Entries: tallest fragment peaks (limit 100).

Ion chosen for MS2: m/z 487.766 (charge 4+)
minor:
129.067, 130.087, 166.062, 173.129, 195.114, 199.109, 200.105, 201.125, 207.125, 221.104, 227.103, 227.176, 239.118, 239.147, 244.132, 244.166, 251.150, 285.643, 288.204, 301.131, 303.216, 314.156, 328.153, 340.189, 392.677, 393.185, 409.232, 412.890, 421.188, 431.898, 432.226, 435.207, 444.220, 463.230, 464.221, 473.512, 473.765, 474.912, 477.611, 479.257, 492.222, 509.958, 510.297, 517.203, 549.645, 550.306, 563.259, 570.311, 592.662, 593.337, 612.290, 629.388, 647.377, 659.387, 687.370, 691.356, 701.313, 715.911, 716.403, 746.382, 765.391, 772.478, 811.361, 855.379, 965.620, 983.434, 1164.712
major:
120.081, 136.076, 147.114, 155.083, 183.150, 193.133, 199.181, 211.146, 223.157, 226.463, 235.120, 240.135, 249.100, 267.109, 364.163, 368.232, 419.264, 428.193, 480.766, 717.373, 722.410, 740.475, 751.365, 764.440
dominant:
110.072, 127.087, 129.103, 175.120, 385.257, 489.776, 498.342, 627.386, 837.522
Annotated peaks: y1+ +R 175.120 | y2+ +I 288.204 | y3+ +P 385.257 | y3++ 193.133 | y4+ +L 498.342 | y5+ +E 627.386 | y6+ +I 740.475 | y7+ +P 837.522 | y7++ 419.264 | y8+ +K 965.620 | y10+ +AQ 1164.712 | y11++ +E 647.377 | y12++ +H 715.911 | y12+++ 477.611 | y13++ +P 764.440 | y13+++ 509.958 | y16++++ +PEH 473.512 | b2+ +GP 155.083 | b4+ +EH 421.188 | b6++ +PH 328.153 | b7++ +E 392.677 | b8+ +A 855.379 | b8++ 428.193 | b9+ +Q 983.434 | b9++ 492.222 | y3-NH3+ 368.232 | a2+ 127.087 | internal PI-CO 183.150 | internal PE-CO 199.109 | internal AQ 200.105 | internal HP-CO 207.125 | internal PI 211.146 | internal PE 227.103 | internal HP 235.120 | internal EH-H2O 249.100 | internal EH 267.109 | internal PIE 340.189 | internal PEH 364.163 | internal PHEAQ 563.259 | internal PHEAQK 691.356 | imm(H) 110.072 | y16++++ 13C 473.765
Putative peptide: GPEHPHEAQKPIELPIR
ID confidence: confident
Also possible: none close
Chemical formula: C87H138N26O25 | Theoretical neutral mass: 1947.0326 Da | Share of listed intensity explained: 58% | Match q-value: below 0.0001

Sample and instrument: The sample was digested using trypsin. Fragmentation mode: HCD.